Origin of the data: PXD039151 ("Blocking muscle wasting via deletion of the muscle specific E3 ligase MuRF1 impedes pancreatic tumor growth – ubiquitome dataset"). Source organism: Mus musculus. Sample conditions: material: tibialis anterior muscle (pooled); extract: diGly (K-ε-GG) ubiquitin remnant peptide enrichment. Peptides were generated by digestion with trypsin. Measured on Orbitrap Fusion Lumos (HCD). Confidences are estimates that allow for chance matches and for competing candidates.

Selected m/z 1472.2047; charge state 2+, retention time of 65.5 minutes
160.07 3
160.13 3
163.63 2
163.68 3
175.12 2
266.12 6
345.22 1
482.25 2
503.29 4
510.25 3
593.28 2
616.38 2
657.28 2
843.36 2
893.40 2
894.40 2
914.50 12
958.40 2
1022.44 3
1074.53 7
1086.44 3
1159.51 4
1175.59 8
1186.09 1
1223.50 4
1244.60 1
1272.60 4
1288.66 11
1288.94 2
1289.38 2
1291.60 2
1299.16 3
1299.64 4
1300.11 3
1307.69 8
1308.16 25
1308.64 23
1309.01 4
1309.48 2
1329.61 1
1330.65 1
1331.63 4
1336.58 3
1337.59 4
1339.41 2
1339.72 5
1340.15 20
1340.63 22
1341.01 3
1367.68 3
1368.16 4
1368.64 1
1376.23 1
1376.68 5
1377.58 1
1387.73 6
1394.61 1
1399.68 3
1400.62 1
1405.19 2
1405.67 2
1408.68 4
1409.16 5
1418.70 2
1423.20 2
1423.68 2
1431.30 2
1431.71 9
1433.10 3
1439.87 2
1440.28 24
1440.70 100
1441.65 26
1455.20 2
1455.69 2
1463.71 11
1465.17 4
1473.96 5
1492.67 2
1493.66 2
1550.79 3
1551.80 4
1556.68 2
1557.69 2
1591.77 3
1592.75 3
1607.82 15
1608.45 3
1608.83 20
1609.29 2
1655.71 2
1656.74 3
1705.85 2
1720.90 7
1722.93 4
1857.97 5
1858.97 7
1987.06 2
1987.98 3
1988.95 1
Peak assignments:
  175.12 y1
  345.22 y3
  503.29 y5
  616.38 y6
  914.50 y9
  1074.53 y10
  1175.59 y11
  1288.66 y12
  1387.73 y13
  1550.79 y14
  1607.82 y15
  1720.90 y16
  1857.97 y17
  266.12 b3
  510.25 b5
  657.28 b6
  843.36 b7
  1086.44 b9
  1223.50 b10
  1336.58 b11
  1556.68 b13
  1655.71 b14
  1300.11 b23(2+)
  1330.65 y23-H2O(2+)
  1399.68 y24-NH3(2+)
  593.28 b6-CH4SO
  893.40 b8-CH4SO
  1022.44 b9-CH4SO
  1159.51 b10-CH4SO
  1329.61 b12-CH4SO
  1492.67 b13-CH4SO
  482.25 a5
  1463.71 precursor-NH3(2+)
  1337.59 b11 13C
  1493.66 b13-CH4SO 13C
  1551.80 y14 13C
  1557.69 b13 13C
  1608.83 y15 13C
  1858.97 y17 13C
Putative peptide: AGHPFM[Oxidation]WNEHLGYVLTC[Carbamidomethyl]PSNLGTGLR - high
Modified residues: oxidation on M6 and carbamidomethylation on C17 | Precursor error: -0.3 ppm | Share of listed intensity explained: 32% | Bond coverage: 17 of 25 | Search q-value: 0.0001 | Source protein: Creatine kinase M-type (Ckm, P07310) | Protein positions: 267-292 | Taxon: Mus musculus | Residues whose order the peaks leave open: A1-H3, P4-F5, N8-E9, P18-N20, G22-T23, G24-L25